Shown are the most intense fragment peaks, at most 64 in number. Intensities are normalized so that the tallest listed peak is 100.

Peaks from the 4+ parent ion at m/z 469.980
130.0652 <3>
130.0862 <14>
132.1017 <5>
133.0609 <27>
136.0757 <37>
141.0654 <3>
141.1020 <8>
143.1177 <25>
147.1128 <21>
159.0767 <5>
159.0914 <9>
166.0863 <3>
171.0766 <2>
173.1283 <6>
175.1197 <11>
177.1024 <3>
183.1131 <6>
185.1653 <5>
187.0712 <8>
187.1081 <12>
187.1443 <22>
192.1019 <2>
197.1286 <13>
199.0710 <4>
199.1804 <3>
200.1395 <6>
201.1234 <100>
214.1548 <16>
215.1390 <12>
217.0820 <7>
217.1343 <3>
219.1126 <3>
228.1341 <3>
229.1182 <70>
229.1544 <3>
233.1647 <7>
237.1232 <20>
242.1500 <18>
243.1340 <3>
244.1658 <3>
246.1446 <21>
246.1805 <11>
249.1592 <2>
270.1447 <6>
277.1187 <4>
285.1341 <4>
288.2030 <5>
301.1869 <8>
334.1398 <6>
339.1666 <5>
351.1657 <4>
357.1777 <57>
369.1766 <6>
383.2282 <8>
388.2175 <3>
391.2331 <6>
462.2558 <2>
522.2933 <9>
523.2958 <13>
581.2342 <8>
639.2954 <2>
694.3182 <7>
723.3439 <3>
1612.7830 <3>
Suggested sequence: (+57.02)-TYFPHFDVSHGSAQVK 25%; else anything else 75%
Precursor neutral mass: 1875.891 Da
Marked peaks: {"130.0862": "y_1-NH3", "136.0757": "immonium Y", "147.1128": "y_1", "159.0767": "b_1", "229.1544": "y_2-NH3", "246.1805": "y_2"}

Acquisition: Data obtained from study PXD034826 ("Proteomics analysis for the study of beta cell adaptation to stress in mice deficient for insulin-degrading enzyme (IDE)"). The biological source of the sample is Mus musculus. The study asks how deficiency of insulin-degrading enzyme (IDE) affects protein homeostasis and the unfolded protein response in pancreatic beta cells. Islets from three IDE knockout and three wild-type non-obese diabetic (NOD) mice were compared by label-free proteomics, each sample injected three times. The sample: strain: NOD; material: pancreatic islets. The sample was digested using trypsin. These spectra were measured on timsTOF. Fragment peaks have been charge-reduced to 1+ wherever their charge could be determined.